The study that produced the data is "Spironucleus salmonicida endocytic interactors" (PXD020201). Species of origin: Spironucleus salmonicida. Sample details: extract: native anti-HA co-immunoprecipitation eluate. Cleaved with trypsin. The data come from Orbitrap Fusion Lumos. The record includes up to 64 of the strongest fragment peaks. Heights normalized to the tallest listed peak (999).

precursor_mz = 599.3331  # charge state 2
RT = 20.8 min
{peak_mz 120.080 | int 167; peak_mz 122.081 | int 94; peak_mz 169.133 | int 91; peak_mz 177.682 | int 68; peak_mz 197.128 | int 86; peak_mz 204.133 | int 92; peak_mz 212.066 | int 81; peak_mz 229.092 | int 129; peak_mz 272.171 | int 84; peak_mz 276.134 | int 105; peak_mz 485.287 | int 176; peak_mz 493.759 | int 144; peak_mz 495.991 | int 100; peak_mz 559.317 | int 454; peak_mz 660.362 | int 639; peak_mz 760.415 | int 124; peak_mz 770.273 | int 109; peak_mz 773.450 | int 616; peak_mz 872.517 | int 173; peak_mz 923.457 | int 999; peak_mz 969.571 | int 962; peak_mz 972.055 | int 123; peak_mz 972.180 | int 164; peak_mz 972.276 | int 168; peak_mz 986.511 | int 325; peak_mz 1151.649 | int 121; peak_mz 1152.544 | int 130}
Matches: {"NNPVLTGAAGVGK": "confident, 99%"}
Modifications: none; Calculated monoisotopic mass: 1196.6513 Da; Error: +0.3 ppm; Cleavages seen: 6 of 12; Protein: ClpB protein (SS50377_15700, V6LIM3); Position in protein: 196-208; Species: Spironucleus salmonicida; Measured neutral mass: 1196.652 Da; Order taken from the database: G7-V11, G12-K13
Fragment ions:
ion	m/z
int PV-CO	169.133
int PV	197.128
y2	204.133
b2-NH3	212.066
b2	229.092
y11 2+	485.287
y7	559.317
y8	660.362
y9	773.450
y10	872.517
y11	969.571